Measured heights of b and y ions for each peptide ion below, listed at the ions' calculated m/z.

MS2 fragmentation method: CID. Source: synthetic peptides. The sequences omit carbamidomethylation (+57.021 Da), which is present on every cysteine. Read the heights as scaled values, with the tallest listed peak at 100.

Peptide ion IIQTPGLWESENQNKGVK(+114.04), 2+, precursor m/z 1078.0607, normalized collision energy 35
355.234 ... 5.00% "b(3)"
456.282 ... 12.00% "b(4)"
545.341 ... 8.00% "y(4)"
610.356 ... 3.00% "b(6)"
659.383 ... 13.00% "y(5)"
716.844 ... 4.00% "y(11)++"
723.440 ... 11.00% "b(7)"
773.386 ... 2.00% "y(12)++"
787.442 ... 9.00% "y(6)"
801.897 ... 6.00% "y(13)++"
850.424 ... 100.00% "y(14)++"
898.452 ... 1.00% "b(16)++"
900.947 ... 66.02% "y(15)++"
901.485 ... 72.02% "y(7)"
909.519 ... 14.00% "b(8)"
947.987 ... 17.00% "b(17)++"
964.977 ... 10.00% "y(16)++"
1021.519 ... 29.00% "y(17)++"
1030.528 ... 14.00% "y(8)"
1038.562 ... 18.01% "b(9)"
1117.560 ... 45.00% "y(9)"
1125.594 ... 2.00% "b(10)"
1246.602 ... 43.99% "y(10)"
1254.636 ... 5.00% "b(11)"
1368.679 ... 3.00% "b(12)"
1432.682 ... 52.98% "y(11)"
1496.738 ... 5.00% "b(13)"
1545.766 ... 3.00% "y(12)"
1602.787 ... 11.00% "y(13)"
1610.781 ... 2.00% "b(14)"
1699.840 ... 74.02% "y(14)"
1800.887 ... 11.00% "y(15)"

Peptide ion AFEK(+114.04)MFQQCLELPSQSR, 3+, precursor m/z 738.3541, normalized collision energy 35
262.151 ... 1.00% "y(2)"
287.651 ... 6.00% "y(5)++"
344.193 ... 3.00% "y(6)++"
348.155 ... 2.00% "b(3)"
390.210 ... 2.00% "y(3)"
465.256 ... 1.00% "y(8)++"
477.242 ... 4.00% "y(4)"
545.271 ... 4.00% "y(9)++"
562.763 ... 2.00% "b(8)++"
574.294 ... 100.00% "y(5)"
590.293 ... 4.00% "b(4)"
609.301 ... 8.00% "y(10)++"
642.779 ... 5.00% "b(9)++"
673.330 ... 5.00% "y(11)++"
687.378 ... 24.00% "y(6)"
699.321 ... 14.00% "b(10)++"
721.334 ... 11.00% "b(5)"
746.864 ... 2.00% "y(12)++"
763.842 ... 16.00% "b(11)++"
812.385 ... 10.00% "y(13)++"
816.421 ... 25.00% "y(7)"
820.384 ... 58.98% "b(12)++"
868.402 ... 9.00% "b(6)"
868.910 ... 5.00% "b(13)++"
929.505 ... 6.00% "y(8)"
933.453 ... 8.00% "y(14)++"
976.456 ... 2.00% "b(15)++"
996.461 ... 7.00% "b(7)"
997.975 ... 10.00% "y(15)++"
1019.972 ... 3.00% "b(16)++"
1089.536 ... 2.00% "y(9)"
1124.519 ... 3.00% "b(8)"
1284.550 ... 1.00% "b(9)"
1526.677 ... 1.00% "b(11)"
1639.761 ... 2.00% "b(12)"

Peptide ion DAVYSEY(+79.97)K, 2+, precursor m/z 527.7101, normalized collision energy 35
187.071 ... 17.00% "b(2)"
286.140 ... 33.01% "b(3)"
385.144 ... 2.00% "y(5)++"
390.142 ... 5.00% "y(2)"
434.678 ... 17.00% "y(6)++"
449.203 ... 14.00% "b(4)"
470.197 ... 3.00% "y(7)++"
519.185 ... 12.00% "y(3)"
536.235 ... 1.00% "b(5)"
606.217 ... 35.01% "y(4)"
665.278 ... 2.00% "b(6)"
769.280 ... 100.00% "y(5)"
868.349 ... 20.00% "y(6)"
908.307 ... 1.00% "b(7)"

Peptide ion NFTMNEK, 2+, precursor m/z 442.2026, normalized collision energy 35
262.119 ... 35.01% "b(2)"
363.166 ... 4.00% "b(3)"
385.181 ... 7.00% "y(6)++"
390.198 ... 5.00% "y(3)"
521.239 ... 13.00% "y(4)"
622.286 ... 100.00% "y(5)"
769.355 ... 2.00% "y(6)"